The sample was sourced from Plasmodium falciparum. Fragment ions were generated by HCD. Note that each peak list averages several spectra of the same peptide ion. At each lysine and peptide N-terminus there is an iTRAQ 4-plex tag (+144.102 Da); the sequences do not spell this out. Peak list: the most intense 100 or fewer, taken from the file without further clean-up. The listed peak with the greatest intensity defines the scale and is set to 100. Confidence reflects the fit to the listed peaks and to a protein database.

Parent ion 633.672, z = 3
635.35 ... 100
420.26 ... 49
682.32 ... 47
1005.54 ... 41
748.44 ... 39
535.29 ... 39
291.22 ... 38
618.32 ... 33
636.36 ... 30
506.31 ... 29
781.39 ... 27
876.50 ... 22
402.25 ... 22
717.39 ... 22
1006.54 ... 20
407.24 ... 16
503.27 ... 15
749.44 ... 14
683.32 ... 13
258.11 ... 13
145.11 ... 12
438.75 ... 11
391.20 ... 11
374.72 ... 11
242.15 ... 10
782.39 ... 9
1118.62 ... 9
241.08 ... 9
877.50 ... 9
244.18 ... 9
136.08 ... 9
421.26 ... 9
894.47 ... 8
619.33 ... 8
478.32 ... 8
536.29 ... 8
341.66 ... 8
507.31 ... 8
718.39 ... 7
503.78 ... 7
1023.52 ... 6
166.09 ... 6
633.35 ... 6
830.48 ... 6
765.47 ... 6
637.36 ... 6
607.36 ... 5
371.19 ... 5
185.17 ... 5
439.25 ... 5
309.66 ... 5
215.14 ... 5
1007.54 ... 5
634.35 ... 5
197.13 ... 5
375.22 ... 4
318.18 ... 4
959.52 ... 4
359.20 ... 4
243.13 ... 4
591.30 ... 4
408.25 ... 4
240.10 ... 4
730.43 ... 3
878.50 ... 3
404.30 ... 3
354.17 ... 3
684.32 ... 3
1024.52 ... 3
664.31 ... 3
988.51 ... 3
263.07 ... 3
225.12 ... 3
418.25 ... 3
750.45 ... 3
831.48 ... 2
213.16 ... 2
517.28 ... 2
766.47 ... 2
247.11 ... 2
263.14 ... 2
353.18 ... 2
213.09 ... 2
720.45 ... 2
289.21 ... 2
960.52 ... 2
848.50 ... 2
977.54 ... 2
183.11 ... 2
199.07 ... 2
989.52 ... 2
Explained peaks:
136.08: imm(Y)
145.11: cleaved tag
185.17: int LV-CO
213.16: int LV
215.14: int EL-CO
225.12: int EL-H2O
240.10: int QE-H2O
242.15: int LQ
243.13: int EL
244.18: b1
247.11: int VM[Oxidation]
258.11: int QE
263.07: int M[Oxidation]D
263.14: int YV
291.22: y1
309.66: y4-CH4SO(2+)
341.66: y4(2+)
353.18: int ELQ-H2O
359.20: y5-CH4SO(2+)
371.19: int ELQ
391.20: y5(2+)
402.25: y2-H2O
407.24: b2
408.25: b2 isotope
420.26: y2
421.26: y2 isotope
478.32: a3
506.31: b3
507.31: b3 isotope
517.28: y3-H2O
535.29: y3
536.29: y3 isotope
607.36: a4
618.32: y4-CH4SO
619.33: y4-CH4SO isotope
635.35: b4
636.36: b4 isotope
637.36: b4 2nd isotope
664.31: y4-H2O
682.32: y4
683.32: y4 isotope
684.32: y4 2nd isotope
717.39: y5-CH4SO
718.39: y5-CH4SO isotope
720.45: a5
730.43: b5-H2O
748.44: b5
749.44: b5 isotope
750.45: b5 2nd isotope
781.39: y5
782.39: y5 isotope
830.48: y6-CH4SO
831.48: y6-CH4SO isotope
848.50: a6
876.50: b6
877.50: b6 isotope
878.50: b6 2nd isotope
894.47: y6
959.52: y7-CH4SO
960.52: y7-CH4SO isotope
977.54: a7
988.51: b7-NH3
989.52: b7-NH3 isotope
1005.54: b7
1006.54: b7 isotope
1007.54: b7 2nd isotope
1023.52: y7
1024.52: y7 isotope
1118.62: b8
Sequence: VYVELQELVM[Oxidation]DEK, probability 99%
Modifications: oxidation on M10; Calculated mass: 1897.9951 Da; Bonds covered: 12 of 12